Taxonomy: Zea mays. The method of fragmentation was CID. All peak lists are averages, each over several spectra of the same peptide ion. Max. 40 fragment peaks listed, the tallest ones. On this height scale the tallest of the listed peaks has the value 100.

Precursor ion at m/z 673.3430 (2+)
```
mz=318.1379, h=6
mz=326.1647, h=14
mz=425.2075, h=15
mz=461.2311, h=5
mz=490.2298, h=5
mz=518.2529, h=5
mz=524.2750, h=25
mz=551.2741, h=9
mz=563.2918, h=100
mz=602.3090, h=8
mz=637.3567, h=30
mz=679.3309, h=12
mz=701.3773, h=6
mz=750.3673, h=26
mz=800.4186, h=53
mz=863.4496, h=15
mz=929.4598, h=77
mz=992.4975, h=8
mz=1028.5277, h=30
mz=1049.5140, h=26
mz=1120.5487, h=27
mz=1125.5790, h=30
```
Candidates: {"GYPVEYLVSYR": "confident, 99%"}
Modified residues: none; Molecular formula: C64H92N14O18; Bond coverage: 7 of 10; Stretches of unproven order: G1-Y2, S9-R11
Peak identities:
| m/z | ion |
|---|---|
| 563.2918 | y9^2 |
| 929.4598 | y7 |
| 800.4186 | y6 |
| 637.3567 | y5 |
| 1028.5277 | y8 |
| 1125.5790 | y9 |
| 524.2750 | y4 |
| 425.2075 | y3 |
| 326.1647 | internal PVE |
| 602.3090 | internal PVEYL |
| 318.1379 | b3 |
| 701.3773 | internal PVEYLV |